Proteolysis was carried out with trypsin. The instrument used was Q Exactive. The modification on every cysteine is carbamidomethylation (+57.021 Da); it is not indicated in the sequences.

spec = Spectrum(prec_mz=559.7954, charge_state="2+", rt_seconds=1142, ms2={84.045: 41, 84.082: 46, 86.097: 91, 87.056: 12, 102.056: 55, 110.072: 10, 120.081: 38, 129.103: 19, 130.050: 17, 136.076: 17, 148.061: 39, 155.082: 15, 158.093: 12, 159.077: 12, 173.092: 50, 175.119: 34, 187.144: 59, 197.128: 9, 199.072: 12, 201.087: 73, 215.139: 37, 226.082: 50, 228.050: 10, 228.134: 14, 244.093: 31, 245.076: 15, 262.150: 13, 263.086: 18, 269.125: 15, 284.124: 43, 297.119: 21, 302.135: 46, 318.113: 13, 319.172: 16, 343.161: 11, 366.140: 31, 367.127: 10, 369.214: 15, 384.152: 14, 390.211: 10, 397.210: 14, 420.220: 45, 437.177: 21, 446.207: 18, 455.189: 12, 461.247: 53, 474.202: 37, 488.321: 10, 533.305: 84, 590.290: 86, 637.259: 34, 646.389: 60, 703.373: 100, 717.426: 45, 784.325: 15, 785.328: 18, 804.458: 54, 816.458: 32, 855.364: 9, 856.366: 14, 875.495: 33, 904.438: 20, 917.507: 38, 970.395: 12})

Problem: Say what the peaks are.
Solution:
ion	m/z
y1 +R	175.119
y2 +S	262.150
y3 +G	319.172
y4 +T	420.220
y5 +I	533.305
y6 +I	646.389
y7 +A	717.426
y8 +S	804.458
y9 +A	875.495
b2 +EN	244.093
y1-NH3	158.093
b2-H2O	226.082
b3-H2O	297.119
b4-H2O	384.152
b5-H2O	455.189
a1	102.056
Imm-E-H2O	84.045
Imm-L/I	86.097
Imm-N	87.056

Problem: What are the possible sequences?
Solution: ENASAIITGSR [99%]

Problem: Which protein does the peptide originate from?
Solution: Glycosyl transferase, group 1 (MXAN_7441, Q1CVM7), residues 241 to 251.

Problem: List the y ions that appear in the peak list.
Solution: y1, y2, y3, y4, y5, y6, y7, y8 and y9.

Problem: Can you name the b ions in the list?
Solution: b2.

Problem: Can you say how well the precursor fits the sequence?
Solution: We calculate m/z 559.7937, so the error is +3.1 ppm.